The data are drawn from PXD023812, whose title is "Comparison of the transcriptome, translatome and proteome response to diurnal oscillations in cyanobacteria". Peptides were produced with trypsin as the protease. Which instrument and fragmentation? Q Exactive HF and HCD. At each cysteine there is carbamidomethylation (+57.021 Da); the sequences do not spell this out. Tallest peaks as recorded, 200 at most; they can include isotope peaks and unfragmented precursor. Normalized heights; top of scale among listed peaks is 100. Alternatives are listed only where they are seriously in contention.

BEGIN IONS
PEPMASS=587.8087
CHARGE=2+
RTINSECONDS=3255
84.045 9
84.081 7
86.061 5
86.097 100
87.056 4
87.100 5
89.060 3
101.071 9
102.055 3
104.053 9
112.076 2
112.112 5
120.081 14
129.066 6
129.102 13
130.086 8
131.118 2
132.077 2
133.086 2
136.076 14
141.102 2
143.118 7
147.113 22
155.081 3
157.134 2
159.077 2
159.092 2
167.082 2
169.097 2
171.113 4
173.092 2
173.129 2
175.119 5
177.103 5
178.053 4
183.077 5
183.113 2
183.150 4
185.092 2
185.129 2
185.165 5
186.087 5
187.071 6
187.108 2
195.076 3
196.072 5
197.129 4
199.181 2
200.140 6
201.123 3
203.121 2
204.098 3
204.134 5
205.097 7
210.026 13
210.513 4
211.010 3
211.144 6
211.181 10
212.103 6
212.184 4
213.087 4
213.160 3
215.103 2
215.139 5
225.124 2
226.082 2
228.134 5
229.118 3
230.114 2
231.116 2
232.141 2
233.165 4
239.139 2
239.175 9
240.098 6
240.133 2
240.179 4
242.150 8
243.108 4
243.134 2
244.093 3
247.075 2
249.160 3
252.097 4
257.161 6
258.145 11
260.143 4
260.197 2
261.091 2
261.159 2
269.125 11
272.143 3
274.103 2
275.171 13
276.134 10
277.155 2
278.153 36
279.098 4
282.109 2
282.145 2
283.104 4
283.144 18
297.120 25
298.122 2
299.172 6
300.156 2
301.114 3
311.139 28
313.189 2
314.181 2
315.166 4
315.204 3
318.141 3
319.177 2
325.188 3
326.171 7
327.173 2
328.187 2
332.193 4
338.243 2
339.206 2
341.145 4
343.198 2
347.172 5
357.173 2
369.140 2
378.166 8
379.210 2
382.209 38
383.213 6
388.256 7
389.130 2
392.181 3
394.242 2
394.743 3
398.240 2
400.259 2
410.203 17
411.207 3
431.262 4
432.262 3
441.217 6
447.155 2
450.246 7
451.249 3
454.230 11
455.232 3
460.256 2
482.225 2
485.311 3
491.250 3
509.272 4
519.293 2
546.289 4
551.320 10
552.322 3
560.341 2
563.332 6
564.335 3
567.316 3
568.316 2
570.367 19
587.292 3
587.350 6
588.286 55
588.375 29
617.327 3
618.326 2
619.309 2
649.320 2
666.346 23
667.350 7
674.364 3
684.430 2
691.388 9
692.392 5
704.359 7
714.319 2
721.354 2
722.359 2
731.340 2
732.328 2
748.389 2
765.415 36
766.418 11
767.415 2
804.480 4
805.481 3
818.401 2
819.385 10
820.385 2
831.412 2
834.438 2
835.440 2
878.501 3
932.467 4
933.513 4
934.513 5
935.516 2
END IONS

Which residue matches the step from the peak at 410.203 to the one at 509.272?
Observed 99.069, residue mass 99.068, matched to valine (V).

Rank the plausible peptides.
  (pyro)-QAGGIVDYLQK, probability 99%

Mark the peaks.
m/z 84.045: a1
m/z 84.081: imm. K-NH3
m/z 86.097: imm. L/I
m/z 87.100: imm. L/I+i
m/z 101.071: imm. Q
m/z 129.102: y1-H2O
m/z 130.086: y1-NH3
m/z 136.076: imm. Y
m/z 147.113: y1
m/z 155.081: a2
m/z 183.077: b2
m/z 186.087: internal AGG
m/z 212.103: a3
m/z 228.134: internal GGI
m/z 240.098: b3
m/z 257.161: y2-H2O
m/z 258.145: y2-NH3
m/z 269.125: a4
m/z 275.171: y2
m/z 297.120: b4
m/z 298.122: b4+i
m/z 299.172: internal AGGI
m/z 328.187: internal IVD
m/z 378.166: internal VDY
m/z 382.209: a5
m/z 383.213: a5+i
m/z 388.256: y3
m/z 392.181: internal DYL
m/z 410.203: b5
m/z 411.207: b5+i
m/z 491.250: internal IVDY
m/z 509.272: b6
m/z 551.320: y4
m/z 552.322: y4+i
m/z 649.320: y5-NH3
m/z 666.346: y5
m/z 667.350: y5+i
m/z 748.389: y6-NH3
m/z 765.415: y6
m/z 766.418: y6+i
m/z 767.415: y6+2i
m/z 878.501: y7

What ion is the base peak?
m/z 86.097 represents imm. L/I, namely the immonium ion of leucine or isoleucine.

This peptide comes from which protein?
Slr0602 protein (slr0602, P74748), residues 103 to 113.

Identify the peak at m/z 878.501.
Identity of m/z 878.501: y7 - the last 7 residues (IVDYLQK), charge 1+.

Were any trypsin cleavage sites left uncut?
It has none.